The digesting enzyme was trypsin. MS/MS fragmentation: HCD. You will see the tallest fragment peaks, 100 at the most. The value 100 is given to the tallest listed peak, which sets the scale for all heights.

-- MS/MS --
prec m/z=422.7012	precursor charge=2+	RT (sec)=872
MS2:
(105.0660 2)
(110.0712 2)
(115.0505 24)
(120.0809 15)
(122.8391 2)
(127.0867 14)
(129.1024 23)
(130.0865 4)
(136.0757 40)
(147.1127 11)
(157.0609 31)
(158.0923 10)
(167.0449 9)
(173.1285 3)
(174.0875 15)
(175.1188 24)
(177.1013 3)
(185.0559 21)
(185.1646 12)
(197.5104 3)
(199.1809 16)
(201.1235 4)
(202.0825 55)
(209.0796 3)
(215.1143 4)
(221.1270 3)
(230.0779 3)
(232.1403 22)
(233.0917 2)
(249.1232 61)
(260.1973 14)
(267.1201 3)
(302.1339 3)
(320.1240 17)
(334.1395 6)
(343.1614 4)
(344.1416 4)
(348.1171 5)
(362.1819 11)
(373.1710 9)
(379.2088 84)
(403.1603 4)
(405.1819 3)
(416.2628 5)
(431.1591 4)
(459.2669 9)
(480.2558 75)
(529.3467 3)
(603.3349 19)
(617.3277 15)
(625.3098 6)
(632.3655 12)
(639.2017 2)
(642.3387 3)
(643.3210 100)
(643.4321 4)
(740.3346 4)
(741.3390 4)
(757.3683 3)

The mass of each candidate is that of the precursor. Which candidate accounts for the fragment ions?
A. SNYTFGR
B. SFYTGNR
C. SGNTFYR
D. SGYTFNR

A
b and y ions matched in the spectrum: 7 for A, 2 for B, 2 for C and 2 for D.

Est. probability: 99%
Fragment ions: 120.08 = Imm-F; 136.08 = Imm-Y; 158.09 = y1-NH3; 174.09 = a2; 175.12 = y1; 185.06 = b2-NH3; 202.08 = b2; 215.11 = y2-NH3; 221.13 = int(TF-CO); 232.14 = y2; 249.12 = int(TF); 348.12 = b3-NH3; 362.18 = y3-NH3; 379.21 = y3; 480.26 = y4; 625.31 = y5-H2O; 643.32 = y5; 740.33 = y6-NH3; 757.37 = y6